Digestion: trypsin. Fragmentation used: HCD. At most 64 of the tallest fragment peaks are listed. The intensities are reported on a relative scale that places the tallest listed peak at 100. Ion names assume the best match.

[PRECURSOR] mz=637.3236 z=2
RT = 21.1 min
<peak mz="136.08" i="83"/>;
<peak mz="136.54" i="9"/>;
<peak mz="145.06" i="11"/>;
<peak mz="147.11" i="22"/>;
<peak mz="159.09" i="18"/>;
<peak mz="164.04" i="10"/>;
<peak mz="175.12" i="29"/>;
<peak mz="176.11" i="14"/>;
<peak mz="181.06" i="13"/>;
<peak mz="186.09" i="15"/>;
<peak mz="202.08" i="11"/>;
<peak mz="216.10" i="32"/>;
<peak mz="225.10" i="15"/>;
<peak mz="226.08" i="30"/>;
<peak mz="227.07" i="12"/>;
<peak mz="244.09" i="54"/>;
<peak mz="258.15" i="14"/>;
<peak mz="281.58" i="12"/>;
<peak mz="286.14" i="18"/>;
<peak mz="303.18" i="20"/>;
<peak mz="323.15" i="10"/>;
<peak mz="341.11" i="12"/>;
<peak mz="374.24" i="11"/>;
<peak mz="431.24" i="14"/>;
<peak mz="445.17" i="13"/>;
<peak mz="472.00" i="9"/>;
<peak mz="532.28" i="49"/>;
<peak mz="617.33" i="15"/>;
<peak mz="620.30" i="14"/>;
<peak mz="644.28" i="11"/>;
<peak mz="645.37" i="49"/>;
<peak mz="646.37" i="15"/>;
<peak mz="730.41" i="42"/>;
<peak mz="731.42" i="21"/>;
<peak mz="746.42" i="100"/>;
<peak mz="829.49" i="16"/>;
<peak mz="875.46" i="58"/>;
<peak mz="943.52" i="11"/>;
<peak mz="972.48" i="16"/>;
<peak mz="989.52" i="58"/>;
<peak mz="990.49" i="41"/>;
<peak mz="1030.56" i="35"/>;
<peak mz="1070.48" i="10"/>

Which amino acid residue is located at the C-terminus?
Lysine, K.

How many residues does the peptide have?
Its length is 11 residues.

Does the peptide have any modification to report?
No, there is none to report.

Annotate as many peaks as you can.
| m/z | ion |
|---|---|
| 147.11 | y1 +K |
| 374.24 | y3 +NI |
| 617.33 | y5 +QD |
| 730.41 | y6 +I |
| 829.49 | y7 +V |
| 943.52 | y8 +N |
| 1030.56 | y9 +S |
| 244.09 | b2 +NE |
| 445.17 | b4 +SN |
| 226.08 | b2-18 |
| 227.07 | b2-17 |
| 216.10 | a2 |

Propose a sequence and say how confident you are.
NESNVIQDNIK
How sure: very high